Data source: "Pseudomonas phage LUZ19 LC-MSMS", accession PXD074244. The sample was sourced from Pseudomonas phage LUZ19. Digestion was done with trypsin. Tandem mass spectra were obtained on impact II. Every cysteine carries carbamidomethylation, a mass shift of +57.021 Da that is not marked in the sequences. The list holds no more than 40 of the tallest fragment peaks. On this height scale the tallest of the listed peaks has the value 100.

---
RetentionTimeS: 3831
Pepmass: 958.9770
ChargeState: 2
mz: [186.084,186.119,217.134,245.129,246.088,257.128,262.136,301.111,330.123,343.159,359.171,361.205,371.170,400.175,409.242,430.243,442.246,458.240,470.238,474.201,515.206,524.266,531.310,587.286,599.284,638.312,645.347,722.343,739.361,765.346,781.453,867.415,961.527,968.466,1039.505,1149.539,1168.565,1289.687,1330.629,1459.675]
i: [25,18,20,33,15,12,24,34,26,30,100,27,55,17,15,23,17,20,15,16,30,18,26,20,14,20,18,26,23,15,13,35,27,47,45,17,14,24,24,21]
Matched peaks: [(262.136, "y2 +DK"), (361.205, "y3 +V"), (531.310, "y5 +GI"), (781.453, "y7 +HL"), (1289.687, "y11"), (645.347, "y11^2+"), (186.084, "b2 +NA"), (301.111, "b3 +D"), (400.175, "b4 +V"), (515.206, "b5 +D"), (765.346, "b7 +IH"), (722.343, "b13^2+")]
Plausible peptides:
1. NADVDIHLEEHLGIVDK [90%]
Mods: none | Chemical formula: C83H133N23O29 | Share of listed intensity explained: 27% | Backbone bonds with an ion: 11 of 16 | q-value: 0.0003 | Protein match: Major capsid protein (gp32, A9J7B7) | Species: Pseudomonas phage | Measured neutral mass: 1915.939 Da